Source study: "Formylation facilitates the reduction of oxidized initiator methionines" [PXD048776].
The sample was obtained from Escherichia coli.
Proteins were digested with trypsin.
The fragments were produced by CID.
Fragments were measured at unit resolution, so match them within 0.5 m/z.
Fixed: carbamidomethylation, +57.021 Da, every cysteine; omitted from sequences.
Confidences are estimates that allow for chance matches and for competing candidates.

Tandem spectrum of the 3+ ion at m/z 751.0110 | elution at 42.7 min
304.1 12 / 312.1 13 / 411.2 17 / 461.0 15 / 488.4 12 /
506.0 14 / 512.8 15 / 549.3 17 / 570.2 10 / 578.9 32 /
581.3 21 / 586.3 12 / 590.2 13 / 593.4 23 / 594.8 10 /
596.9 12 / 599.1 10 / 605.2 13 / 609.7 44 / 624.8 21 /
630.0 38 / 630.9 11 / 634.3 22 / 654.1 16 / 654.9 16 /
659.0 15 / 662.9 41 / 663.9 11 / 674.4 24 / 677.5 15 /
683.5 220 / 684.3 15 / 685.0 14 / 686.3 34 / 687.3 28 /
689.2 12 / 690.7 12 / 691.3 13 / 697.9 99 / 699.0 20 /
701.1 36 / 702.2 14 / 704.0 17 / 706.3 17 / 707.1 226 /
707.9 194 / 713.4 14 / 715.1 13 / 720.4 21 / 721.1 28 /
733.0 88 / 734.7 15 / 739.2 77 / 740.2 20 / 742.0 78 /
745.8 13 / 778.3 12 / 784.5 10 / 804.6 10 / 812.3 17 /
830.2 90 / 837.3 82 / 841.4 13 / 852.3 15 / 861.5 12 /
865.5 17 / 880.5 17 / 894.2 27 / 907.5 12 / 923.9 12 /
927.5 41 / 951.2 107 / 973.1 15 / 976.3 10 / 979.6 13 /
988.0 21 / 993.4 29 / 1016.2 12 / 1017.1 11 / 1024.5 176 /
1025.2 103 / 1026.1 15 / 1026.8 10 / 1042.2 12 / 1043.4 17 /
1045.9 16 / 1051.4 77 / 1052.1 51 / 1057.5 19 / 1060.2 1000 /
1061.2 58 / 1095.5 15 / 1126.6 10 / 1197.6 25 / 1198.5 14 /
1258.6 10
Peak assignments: 593.4 -> y6, 837.3 -> y8, 993.4 -> y9, 578.9 -> y10 2+, 662.9 -> y12 2+, 720.4 -> y13 2+, 927.5 -> b9, 630.0 -> b12 2+, 830.2 -> b15 2+, 894.2 -> b17 2+, 951.2 -> b18 2+, 1060.2 -> b20 2+, 1024.5 -> b10 or b19 2+
Plausible peptides:
  VVDQQNAGDPAYRPM(+15.99)AGNFAN | 99%
Elemental formula: C95H143N29O33S
Theoretical neutral mass: 2250.0124 Da
Intensity explained: 42%
Backbone bonds with an ion: 9 of 20
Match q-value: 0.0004
Protein: Malate synthase G (glcB, P37330)
Measured neutral mass: 2250.011 Da
Residues whose order the peaks leave open: V1-G8, P10-A11, P14-M15, A16-G17, F19-A20